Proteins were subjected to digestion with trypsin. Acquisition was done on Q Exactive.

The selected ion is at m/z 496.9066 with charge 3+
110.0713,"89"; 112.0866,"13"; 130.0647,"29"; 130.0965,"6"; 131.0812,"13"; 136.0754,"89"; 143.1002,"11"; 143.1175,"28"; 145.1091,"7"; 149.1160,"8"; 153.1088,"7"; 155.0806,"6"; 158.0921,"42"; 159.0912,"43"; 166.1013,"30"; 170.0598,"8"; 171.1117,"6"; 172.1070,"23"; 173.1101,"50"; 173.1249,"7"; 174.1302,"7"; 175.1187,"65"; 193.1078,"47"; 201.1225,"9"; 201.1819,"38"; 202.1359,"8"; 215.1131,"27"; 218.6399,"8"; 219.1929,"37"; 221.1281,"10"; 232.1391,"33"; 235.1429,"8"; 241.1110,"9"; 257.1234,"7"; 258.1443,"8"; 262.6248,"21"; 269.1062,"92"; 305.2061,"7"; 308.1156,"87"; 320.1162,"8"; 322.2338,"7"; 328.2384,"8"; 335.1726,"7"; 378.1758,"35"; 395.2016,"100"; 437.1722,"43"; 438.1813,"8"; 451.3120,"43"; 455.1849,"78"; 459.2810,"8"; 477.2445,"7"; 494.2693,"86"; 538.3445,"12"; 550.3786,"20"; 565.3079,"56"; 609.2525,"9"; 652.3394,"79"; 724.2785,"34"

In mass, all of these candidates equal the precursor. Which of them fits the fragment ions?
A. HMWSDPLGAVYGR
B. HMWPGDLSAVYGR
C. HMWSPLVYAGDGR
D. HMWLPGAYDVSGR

It is B, HMWPGDLSAVYGR.

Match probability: 99%
Peak identities: 175.1187 y1 +R, 232.1391 y2 +G, 395.2016 y3 +Y, 494.2693 y4 +V, 565.3079 y5 +A, 652.3394 y6 +S, 269.1062 b2 +HM, 455.1849 b3 +W, 609.2525 b5 +PG, 724.2785 b6 +D, 158.0921 y1-17, 215.1131 y2-17, 378.1758 y3-17, 477.2445 y4-17, 437.1722 b3-18, 241.1110 a2, 143.1175 AV-28 internal, 155.0806 PG internal, 171.1117 AV internal, 201.1225 LS internal, 258.1443 SAV internal, 110.0713 imm(H), 112.0866 imm(R-17), 136.0754 imm(Y), 159.0912 imm(W)